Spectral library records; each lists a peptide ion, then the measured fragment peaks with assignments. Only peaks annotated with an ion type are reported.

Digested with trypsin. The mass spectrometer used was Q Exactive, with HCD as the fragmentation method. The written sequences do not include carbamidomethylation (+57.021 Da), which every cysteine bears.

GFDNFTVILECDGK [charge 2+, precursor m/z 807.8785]
120.081=100 imm F
129.102=23 y1-H2O
177.102=36 a2
201.124=15 internal TV
204.134=25 y2
205.098=21 b2
215.139=9 internal LE-CO
230.077=7 internal DN
243.133=8 internal LE
319.161=13 y3
320.125=16 b3
461.179=9 y4-H2O
479.191=43 y4
518.193=8 internal LECD
581.227=10 b5
590.222=11 y5-H2O
608.233=28 y5
721.319=42 y6
834.401=38 y7
933.467=17 y8
1034.517=30 y9
1181.584=9 y10
Estimated probability: 99%

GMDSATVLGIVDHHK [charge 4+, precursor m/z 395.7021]
129.103=55 y1-H2O
130.087=30 y1-NH3
147.113=30 y1
161.074=70 a2
189.070=20 b2
266.161=70 y2-H2O
284.172=64 y2
304.096=19 b3
352.162=31 internal VDH
390.154=24 internal DHH
403.221=58 y7++
421.231=69 y3
489.220=24 internal VDHH
518.247=17 y4-H2O
536.257=64 y4
617.318=32 y5-H2O
635.329=100 y5
787.420=20 y7-H2O
805.430=39 y7
Estimated probability: 99%